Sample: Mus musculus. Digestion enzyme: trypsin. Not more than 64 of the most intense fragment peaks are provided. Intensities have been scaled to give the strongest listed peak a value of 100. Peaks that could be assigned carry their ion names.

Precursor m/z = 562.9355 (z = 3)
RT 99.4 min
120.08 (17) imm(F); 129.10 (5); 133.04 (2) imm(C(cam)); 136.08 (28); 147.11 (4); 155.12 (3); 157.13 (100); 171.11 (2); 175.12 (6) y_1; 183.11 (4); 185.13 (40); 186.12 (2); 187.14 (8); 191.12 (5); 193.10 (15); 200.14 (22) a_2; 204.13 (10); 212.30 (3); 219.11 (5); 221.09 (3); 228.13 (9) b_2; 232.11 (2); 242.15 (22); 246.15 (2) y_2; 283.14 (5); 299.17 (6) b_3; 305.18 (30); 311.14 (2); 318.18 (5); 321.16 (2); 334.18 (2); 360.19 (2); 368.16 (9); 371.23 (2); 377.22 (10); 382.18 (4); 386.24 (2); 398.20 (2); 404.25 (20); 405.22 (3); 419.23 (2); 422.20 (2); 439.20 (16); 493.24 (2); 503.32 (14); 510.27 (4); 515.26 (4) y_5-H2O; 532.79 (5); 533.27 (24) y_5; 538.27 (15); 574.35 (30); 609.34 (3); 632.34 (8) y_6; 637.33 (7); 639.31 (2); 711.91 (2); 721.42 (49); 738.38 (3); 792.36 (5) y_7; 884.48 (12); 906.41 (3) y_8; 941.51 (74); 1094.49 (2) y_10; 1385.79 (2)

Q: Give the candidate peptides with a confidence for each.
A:
1. NIAFFSTNC[+57.0215]VEGTAR (0.99)

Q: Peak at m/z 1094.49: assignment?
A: The ion at m/z 1094.49 is y_10, corresponding to the last 10 residues (STNCVEGTAR), charge 1+.